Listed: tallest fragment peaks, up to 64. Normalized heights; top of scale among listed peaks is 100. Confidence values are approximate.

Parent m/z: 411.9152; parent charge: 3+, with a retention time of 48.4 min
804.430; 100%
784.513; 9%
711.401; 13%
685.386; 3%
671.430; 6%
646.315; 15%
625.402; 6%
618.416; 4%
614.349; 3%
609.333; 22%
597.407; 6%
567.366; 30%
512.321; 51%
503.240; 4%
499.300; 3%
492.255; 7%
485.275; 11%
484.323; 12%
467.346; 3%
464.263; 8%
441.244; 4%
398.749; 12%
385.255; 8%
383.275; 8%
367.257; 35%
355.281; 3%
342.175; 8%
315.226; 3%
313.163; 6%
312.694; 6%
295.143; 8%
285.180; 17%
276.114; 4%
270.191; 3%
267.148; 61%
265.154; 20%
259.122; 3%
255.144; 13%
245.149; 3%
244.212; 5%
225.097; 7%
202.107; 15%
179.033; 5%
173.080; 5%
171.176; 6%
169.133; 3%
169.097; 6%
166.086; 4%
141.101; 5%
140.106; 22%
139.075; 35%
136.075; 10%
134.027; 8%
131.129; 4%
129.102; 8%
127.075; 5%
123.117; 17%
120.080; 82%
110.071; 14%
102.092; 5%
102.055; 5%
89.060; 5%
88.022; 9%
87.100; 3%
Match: RLLEIPAVSHV (99%)
Modified residues: none; Formula: C56H96N16O15; Share of listed intensity explained: 19%; Cleavages seen: 7 of 10; From protein: Zinc finger and BTB domain-containing protein 7A (ZBTB7A, O95365); Residues: 112-122; Protein's organism: Homo sapiens; Precursor neutral mass: 1232.724 Da; Order taken from the database: R1-L2, P6-A7, H10-V11
Assignments: [(102.055, "imm. E"), (110.071, "imm. H"), (255.144, "y2"), (270.191, "b2"), (342.175, "y3"), (355.281, "a3"), (383.275, "b3"), (441.244, "y4"), (484.323, "a4"), (512.321, "b4"), (597.407, "a5"), (609.333, "y6"), (625.402, "b5")]

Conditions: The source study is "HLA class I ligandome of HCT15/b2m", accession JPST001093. This one is from Homo sapiens. Immunopeptidomics study profiling the HLA class I ligandome (peptides presented by HLA class I) of the colorectal cancer cell line HCT15 carrying beta-2-microglobulin (HCT15/b2m). HLA class I complexes were immunoprecipitated with the W6/32 antibody and the eluted peptides analysed by LC-MS/MS; a single run is deposited. These peptides were analyzed without prior protease digestion. The measurements were made on Q Exactive.